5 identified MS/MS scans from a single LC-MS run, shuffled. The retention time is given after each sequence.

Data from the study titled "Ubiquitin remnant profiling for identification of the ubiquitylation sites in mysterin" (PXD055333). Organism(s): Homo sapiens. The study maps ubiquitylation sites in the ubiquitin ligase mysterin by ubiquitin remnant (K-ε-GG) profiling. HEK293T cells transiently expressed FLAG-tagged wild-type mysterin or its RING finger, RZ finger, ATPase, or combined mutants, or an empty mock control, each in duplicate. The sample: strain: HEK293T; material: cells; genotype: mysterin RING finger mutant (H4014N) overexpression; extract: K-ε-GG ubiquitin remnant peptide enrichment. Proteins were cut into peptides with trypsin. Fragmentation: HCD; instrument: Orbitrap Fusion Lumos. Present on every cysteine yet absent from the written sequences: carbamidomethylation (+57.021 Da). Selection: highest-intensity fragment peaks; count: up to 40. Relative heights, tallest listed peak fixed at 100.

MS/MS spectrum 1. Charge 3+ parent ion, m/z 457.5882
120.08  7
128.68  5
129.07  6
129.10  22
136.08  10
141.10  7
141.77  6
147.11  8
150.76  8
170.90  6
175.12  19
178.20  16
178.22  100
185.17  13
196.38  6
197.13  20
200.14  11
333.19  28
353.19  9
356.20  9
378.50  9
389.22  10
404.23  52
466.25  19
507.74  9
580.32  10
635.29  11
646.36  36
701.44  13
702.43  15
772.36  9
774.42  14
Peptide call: QIQNLQK[GG]AGTR
Conf.: 99%
Fragment ions: 404.23 = y4, 646.36 = y5, 333.19 = y3, 175.12 = y1, 774.42 = y6
RT (min): 36.9

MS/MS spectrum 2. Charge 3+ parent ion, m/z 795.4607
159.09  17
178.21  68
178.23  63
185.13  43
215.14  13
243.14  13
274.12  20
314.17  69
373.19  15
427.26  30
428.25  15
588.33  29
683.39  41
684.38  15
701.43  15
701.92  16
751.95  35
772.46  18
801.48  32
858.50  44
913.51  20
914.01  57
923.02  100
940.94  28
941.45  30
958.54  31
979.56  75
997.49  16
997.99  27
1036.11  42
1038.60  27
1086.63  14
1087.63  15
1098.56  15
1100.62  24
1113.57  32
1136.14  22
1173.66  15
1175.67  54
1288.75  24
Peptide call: IAELLENVTLIHK[GG]PVSLQPR
Conf.: 99%
Fragment ions: 923.02 = y15++, 979.56 = y16++, 314.17 = b3, 914.01 = y15-H2O++, 1175.67 = y9, 858.50 = y14++, 185.13 = b2, 1036.11 = y17++, 751.95 = y12++, 801.48 = y13++, 427.26 = b4, 588.33 = y9++, 1038.60 = y8, 1288.75 = y10, 1100.62 = y18++, 1136.14 = y19++, 701.92 = y11++ isotope, 428.25 = int NVTL, 701.43 = y11++, 215.14 = int TL, 243.14 = int EL
RT (min): 79.0

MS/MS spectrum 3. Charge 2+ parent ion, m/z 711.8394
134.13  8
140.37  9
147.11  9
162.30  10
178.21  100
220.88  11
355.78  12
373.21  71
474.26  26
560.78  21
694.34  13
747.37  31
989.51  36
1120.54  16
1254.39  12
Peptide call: STNMK[GG]CLTPEK
Conf.: 99%
Fragment ions: 373.21 = y3, 989.51 = y7, 747.37 = y6, 474.26 = y4, 560.78 = y8++, 1120.54 = y8, 147.11 = y1
RT (min): 40.3

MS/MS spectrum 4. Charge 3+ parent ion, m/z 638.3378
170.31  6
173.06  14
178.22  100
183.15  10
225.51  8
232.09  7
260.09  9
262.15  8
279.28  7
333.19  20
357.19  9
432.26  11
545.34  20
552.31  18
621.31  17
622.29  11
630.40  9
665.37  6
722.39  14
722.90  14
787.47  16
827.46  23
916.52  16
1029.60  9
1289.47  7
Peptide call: DGSPIADDLLEK[GG]LVASR
Conf.: 99%
Fragment ions: 827.46 = y14++, 545.34 = y5, 333.19 = y3, 787.47 = y6, 916.52 = y7, 173.06 = b2, 722.90 = y12++ isotope, 722.39 = y12++, 432.26 = y4, 1029.60 = y8, 260.09 = b3, 262.15 = y2, 232.09 = a3
RT (min): 94.1

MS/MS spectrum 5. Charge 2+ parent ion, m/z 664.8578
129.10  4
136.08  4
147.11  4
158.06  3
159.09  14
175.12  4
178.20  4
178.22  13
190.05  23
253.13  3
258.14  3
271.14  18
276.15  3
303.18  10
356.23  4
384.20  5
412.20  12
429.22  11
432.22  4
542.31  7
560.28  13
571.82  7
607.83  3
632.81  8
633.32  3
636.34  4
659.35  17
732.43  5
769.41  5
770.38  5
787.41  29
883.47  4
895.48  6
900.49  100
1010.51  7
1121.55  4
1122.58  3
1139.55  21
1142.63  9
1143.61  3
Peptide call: WK[GG]LQVQEQR
Conf.: 99%
Fragment ions: 900.49 = y7, 787.41 = y6, 659.35 = y5, 159.09 = immonium W, 560.28 = y4, 412.20 = b2-NH3, 429.22 = b2, 303.18 = y2, 1142.63 = y8, 542.31 = b3, 571.82 = y8++, 770.38 = y6-NH3, 432.22 = y3, 175.12 = y1, 356.23 = int K[GG]L
RT (min): 48.9